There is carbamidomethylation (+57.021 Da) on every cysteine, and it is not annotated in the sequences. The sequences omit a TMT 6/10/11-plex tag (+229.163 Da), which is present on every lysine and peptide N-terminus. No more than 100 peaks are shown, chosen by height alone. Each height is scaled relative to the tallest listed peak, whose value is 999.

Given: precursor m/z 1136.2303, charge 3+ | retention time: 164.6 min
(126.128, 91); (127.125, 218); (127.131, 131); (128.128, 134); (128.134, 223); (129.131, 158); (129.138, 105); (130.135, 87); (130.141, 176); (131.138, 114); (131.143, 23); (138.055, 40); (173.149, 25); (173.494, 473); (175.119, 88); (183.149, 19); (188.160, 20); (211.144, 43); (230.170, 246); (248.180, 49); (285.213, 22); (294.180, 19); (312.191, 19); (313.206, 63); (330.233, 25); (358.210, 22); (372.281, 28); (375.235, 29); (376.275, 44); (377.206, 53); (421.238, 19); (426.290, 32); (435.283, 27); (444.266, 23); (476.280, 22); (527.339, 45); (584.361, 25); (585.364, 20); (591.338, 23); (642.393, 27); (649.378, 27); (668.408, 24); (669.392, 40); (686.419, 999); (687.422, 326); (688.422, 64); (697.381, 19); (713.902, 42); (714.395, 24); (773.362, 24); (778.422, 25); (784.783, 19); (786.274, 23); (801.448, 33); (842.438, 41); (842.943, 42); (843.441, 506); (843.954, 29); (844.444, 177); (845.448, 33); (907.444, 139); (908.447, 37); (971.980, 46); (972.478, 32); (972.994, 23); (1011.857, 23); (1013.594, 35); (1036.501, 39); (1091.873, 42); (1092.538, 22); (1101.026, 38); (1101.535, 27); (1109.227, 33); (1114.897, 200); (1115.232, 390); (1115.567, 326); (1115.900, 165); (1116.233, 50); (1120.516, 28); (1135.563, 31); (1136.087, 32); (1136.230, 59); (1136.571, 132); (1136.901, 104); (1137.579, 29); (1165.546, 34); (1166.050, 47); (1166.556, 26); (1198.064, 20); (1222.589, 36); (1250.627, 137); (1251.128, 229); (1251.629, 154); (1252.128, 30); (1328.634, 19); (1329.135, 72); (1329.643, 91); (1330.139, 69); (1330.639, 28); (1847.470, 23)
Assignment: M(ox)LTGSGDPKEEEEEEEELVDPLTTVR (90%)
Matched intensity: 74%
Backbone bonds with an ion: 9 of 25
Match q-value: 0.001
Source protein: Ubiquinol-cytochrome c reductase hinge protein (UQCRH, A0A4X1WAN4)
Position in protein: 9-34
Taxon: Sus scrofa
Order taken from the database: L2-T3, G4-D7, P8-E17, L18-V19, P21-L22, T24-V25
What each peak is: 175.119 = y1 | 375.235 = y3 | 476.280 = y4 | 686.419 = y6 | 801.448 = y7 | 1013.594 = y9 | 1250.627 = y19 2+ | 377.206 = b1 | 591.338 = b3 | 907.444 = b7 | 358.210 = y3-NH3 | 668.408 = y6-H2O | 669.392 = y6-NH3 | 426.290 = b2-CH4SO | 527.339 = b3-CH4SO | 584.361 = b4-CH4SO | 843.441 = b7-CH4SO | 1114.897 = p-CH4SO 3+ | 1136.230 = p 3+ | 294.180 = int PLT-H2O | 312.191 = int PLT | 230.170 = tag ion | 126.128 = tag reporter | 127.125 = tag reporter | 127.131 = tag reporter | 128.128 = tag reporter | 128.134 = tag reporter | 129.131 = tag reporter | 129.138 = tag reporter | 130.135 = tag reporter | 130.141 = tag reporter | 131.138 = tag reporter | 131.143 = tag reporter | 585.364 = b4-CH4SO M+1 | 687.422 = y6 M+1 | 688.422 = y6 M+2 | 844.444 = b7-CH4SO M+1 | 845.448 = b7-CH4SO M+2 | 908.447 = b7 M+1 | 1115.232 = p-CH4SO 3+ M+1 | 1115.567 = p-CH4SO 3+ M+2 | 1115.900 = p-CH4SO 3+ M+3 | 1136.571 = p 3+ M+1 | 1136.901 = p 3+ M+2 | 1251.128 = y19 2+ M+1 | 1251.629 = y19 2+ M+2 | 1252.128 = y19 2+ M+3

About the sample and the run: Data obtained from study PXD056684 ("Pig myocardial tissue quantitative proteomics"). The sample was prepared from Sus scrofa domesticus. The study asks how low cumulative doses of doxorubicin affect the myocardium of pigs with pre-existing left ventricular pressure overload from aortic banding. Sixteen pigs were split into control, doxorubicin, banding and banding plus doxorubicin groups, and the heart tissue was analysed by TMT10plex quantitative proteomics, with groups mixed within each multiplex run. Sample conditions: strain: Large White; material: myocardial tissue. Protease for the digest: trypsin. Data were collected with HCD fragmentation on Orbitrap Fusion.